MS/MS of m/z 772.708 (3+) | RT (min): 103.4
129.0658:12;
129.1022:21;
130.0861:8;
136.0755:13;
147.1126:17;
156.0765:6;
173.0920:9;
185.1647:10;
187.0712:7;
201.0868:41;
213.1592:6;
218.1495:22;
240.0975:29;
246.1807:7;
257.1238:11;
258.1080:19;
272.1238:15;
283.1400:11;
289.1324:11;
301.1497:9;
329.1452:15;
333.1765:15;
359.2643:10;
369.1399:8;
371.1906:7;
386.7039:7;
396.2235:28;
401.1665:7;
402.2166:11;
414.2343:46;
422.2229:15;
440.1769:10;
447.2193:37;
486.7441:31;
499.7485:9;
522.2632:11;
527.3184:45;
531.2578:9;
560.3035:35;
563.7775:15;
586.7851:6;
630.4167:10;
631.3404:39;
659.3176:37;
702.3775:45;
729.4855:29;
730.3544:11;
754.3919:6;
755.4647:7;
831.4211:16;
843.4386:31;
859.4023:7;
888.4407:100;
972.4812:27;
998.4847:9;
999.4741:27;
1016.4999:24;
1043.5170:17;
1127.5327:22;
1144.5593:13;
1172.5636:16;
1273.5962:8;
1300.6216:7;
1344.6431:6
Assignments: 888.4407 -> y9, 702.3775 -> y7, 201.0868 -> int. AE, 631.3404 -> y6, 447.2193 -> y4, 659.3176 -> b6, 560.3035 -> y5, 486.7441 -> b9 2+, 843.4386 -> b8, 240.0975 -> int. EQ-H2O, 972.4812 -> b9, 999.4741 -> y10-NH3, 1016.4999 -> y10, 218.1495 -> y2, 1127.5327 -> y11-NH3, 129.1022 -> y1-H2O, 258.1080 -> int. EQ, 1043.5170 -> b10, 147.1126 -> y1, 831.4211 -> y8, 1172.5636 -> b11, 272.1238 -> int. AEA, 329.1452 -> int. AEQ, 563.7775 -> y11-H2O 2+, 333.1765 -> y3, 422.2229 -> b8 2+, 1144.5593 -> y11, 129.0658 -> int. GA, 402.2166 -> b3, 522.2632 -> b10 2+, 289.1324 -> b2, 257.1238 -> int. QQ, 173.0920 -> int. AE-CO, 531.2578 -> b4, 499.7485 -> y10-H2O 2+, 998.4847 -> y10-H2O, 1273.5962 -> y12, 130.0861 -> y1-NH3, 386.7039 -> b7 2+, 187.0712 -> int. EG, 401.1665 -> int. AEAE, 371.1906 -> int. LEGA, 1300.6216 -> b12, 1344.6431 -> y13, 586.7851 -> b11 2+, 754.3919 -> b7-H2O
Peptide: C[Carbamidomethyl]KLEGAIAEAEQQGEAALNDAK (0.99)
Modifications: carbamidomethylation on C1
Molecular formula: C95H158N28O37S
Theoretical neutral mass: 2315.1063 Da
Intensity explained: 77%
Backbone bonds with an ion: 19 of 21
Protein: Keratin, type II cuticular Hb2 (KRT82, Q9NSB4)
Protein positions: 358-379
Organism: Homo sapiens
Measured neutral mass: 2315.102 Da
Order taken from the database: C1-K2, G5-A6

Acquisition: The origin of the sample is Homo sapiens. Enzyme used for proteolysis: trypsin. Measured on Q Exactive (HCD).